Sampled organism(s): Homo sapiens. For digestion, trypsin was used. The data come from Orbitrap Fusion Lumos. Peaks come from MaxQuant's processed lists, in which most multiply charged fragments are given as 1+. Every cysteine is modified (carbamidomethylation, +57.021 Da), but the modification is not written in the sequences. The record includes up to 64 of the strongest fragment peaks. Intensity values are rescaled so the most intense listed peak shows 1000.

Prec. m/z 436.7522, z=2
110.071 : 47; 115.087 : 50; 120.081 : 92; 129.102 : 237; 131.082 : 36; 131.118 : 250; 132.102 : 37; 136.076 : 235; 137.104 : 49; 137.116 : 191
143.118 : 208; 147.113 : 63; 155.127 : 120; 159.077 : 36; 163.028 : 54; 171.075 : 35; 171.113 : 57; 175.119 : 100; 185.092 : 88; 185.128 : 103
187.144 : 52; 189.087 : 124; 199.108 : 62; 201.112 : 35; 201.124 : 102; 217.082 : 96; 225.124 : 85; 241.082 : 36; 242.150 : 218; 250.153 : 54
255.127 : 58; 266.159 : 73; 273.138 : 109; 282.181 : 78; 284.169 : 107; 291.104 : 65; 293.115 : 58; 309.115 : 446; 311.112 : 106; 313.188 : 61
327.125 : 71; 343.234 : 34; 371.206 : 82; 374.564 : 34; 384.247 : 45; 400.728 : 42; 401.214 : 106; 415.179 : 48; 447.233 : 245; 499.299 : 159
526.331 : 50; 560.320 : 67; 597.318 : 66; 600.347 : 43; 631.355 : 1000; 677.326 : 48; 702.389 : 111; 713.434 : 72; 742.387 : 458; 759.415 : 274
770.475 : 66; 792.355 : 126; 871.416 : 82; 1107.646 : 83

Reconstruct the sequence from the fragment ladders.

At charge 2+, a precursor m/z of 436.7522 gives a neutral mass of 871.490 Da.

The y-ion series, read from the C-terminus, with a start of 19.018 (water plus a proton):
y1 155.127: +136.109 = K(+8.01)
y2 284.169: +129.042 = E
y3 447.233: +163.064 = Y
y4 560.320: +113.087 = L/I
y5 631.355: +71.035 = A
y6 759.415: +128.060 = Q
Whole peptide (MH+) minus the last y ion: 113.08 = L/I

Reading from the N-terminal end, the b series starts at a proton (1.007):
b2 242.150: +241.143 = tentatively L/I + Q, order unknown
b3 313.188: +71.038 = A

Sequence matched: LQALYEK(+8.01) (theoretical mass 871.489 Da). These steps cannot tell L from I.

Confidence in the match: 99%
Peak assignments: y5 631.355, y6-NH3 742.387, y6 759.415, y3 447.233, imm Y 136.076, b2 242.150, y1-H2O 137.116, y1 155.127, y2 284.169, int AL 185.128, b2-NH3 225.124, y6-H2O^2 371.206, y2-H2O 266.159, y4 560.320, b3 313.188, int YE 293.115